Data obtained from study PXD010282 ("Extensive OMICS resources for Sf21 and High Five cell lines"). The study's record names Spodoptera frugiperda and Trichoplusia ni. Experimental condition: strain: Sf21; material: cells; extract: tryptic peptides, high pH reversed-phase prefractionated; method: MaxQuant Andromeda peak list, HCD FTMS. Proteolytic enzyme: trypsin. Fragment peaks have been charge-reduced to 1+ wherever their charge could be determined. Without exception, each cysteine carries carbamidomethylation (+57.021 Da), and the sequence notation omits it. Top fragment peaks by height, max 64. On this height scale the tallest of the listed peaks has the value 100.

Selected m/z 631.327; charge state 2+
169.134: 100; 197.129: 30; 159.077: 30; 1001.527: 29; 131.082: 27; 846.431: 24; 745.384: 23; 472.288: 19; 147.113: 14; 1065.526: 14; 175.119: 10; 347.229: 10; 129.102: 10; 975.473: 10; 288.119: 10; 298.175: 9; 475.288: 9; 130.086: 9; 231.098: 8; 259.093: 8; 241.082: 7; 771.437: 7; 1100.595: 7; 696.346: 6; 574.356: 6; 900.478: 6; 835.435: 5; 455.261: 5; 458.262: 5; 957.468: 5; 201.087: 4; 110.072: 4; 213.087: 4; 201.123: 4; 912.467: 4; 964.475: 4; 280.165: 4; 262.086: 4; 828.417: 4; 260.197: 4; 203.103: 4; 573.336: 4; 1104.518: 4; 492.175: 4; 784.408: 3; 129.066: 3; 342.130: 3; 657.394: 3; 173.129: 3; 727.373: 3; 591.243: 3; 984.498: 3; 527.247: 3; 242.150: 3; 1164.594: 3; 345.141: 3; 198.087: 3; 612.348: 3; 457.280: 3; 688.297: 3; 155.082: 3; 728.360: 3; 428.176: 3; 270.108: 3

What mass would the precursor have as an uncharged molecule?
1260.639 Da, found by subtracting 1.00728 from the m/z and multiplying the difference by 2.

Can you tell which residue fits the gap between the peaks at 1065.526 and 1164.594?
gap=99.068; residue=valine (V); residue mass=99.068

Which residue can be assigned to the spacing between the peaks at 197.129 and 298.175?
Taking the difference yields 101.046, in agreement with threonine (T), residue mass 101.048.

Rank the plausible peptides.
  PVTENM[+15.9949]VQSIK | very high, 99%

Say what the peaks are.
  169.134 a2
  197.129 b2
  1001.527 y9-CH4SO
  147.113 y1
  1065.526 y9
  347.229 y3
  129.102 y1-H2O
  298.175 b3
  475.288 y4
  130.086 y1-NH3
  231.098 int(TE)
  771.437 y7-CH4SO
  1100.595 y10-CH4SO
  574.356 y5
  900.478 y8-CH4SO
  835.435 y7
  458.262 y4-NH3
  213.087 int(TE-H2O)
  201.123 int(VT)
  964.475 y8
  280.165 b3-H2O
  262.086 int(NM[+15.9949])
  260.197 y2
  203.103 int(TE-CO)
  492.175 int(TENM[+15.9949])
  657.394 y6-CH4SO
  173.129 int(VT-CO)
  1164.594 y10
  345.141 int(TEN)
  457.280 y4-H2O
  688.297 b6

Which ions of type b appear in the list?
b2, b3 and b6.